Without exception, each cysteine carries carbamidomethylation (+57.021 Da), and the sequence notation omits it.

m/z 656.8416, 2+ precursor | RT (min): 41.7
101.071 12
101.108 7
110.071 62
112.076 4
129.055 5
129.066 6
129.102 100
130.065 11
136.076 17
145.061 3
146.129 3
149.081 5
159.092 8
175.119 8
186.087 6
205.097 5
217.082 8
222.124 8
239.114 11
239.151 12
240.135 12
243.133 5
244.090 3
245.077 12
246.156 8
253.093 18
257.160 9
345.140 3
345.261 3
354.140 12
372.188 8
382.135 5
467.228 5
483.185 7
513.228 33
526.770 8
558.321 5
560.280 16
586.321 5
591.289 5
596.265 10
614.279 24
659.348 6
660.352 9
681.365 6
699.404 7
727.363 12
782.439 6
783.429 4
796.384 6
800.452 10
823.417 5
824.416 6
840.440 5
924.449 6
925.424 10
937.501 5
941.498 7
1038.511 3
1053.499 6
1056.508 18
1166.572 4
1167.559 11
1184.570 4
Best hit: KQDTILTHDEL
Est. probability: 99%
Modified residues: none
Formula: C56H93N15O21
Backbone bonds with an ion: 10 of 10
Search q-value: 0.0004
Order not fixed by the main ion series: none
Identified fragments:
101.071 12 Imm-Q
101.108 7 a1
110.071 62 Imm-H
112.076 4 unassigned
129.055 5 unassigned
129.066 6 unassigned
129.102 100 unassigned
130.065 11 unassigned
136.076 17 unassigned
145.061 3 unassigned
146.129 3 unassigned
149.081 5 unassigned
159.092 8 unassigned
175.119 8 unassigned
186.087 6 unassigned
205.097 5 unassigned
217.082 8 DT internal
222.124 8 unassigned
239.114 11 TH internal
239.151 12 b2-H2O
240.135 12 b2-NH3
243.133 5 y2-H2O
244.090 3 QD internal
245.077 12 DE internal
246.156 8 unassigned
253.093 18 HD internal
257.160 9 b2
345.140 3 QDT internal
345.261 3 unassigned
354.140 12 THD internal
372.188 8 b3
382.135 5 HDE internal
467.228 5 LTHD internal
483.185 7 THDE internal
513.228 33 y4
526.770 8 b9 2+
558.321 5 a5
560.280 16 unassigned
586.321 5 b5
591.289 5 b10 2+
596.265 10 y5-H2O
614.279 24 y5
659.348 6 unassigned
660.352 9 unassigned
681.365 6 unassigned
699.404 7 b6
727.363 12 y6
782.439 6 b7-H2O
783.429 4 b7-NH3
796.384 6 unassigned
800.452 10 b7
823.417 5 unassigned
824.416 6 unassigned
840.440 5 y7
924.449 6 unassigned
925.424 10 unassigned
937.501 5 b8
941.498 7 y8
1038.511 3 y9-H2O
1053.499 6 unassigned
1056.508 18 y9
1166.572 4 y10-H2O
1167.559 11 y10-NH3
1184.570 4 y10

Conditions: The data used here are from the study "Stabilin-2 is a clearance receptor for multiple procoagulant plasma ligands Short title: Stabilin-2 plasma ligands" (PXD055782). In terms of species, the sample is from Homo sapiens. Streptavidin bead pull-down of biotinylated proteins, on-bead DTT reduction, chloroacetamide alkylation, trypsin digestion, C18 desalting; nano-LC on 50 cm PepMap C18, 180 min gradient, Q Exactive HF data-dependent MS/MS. Recorded for this sample: material: cultured cells incubated with human plasma; treatment: human plasma and biotin (TurboID proximity labeling); extract: streptavidin pull-down of biotinylated proteins. The proteins were cleaved with trypsin. Fragmentation technique: HCD.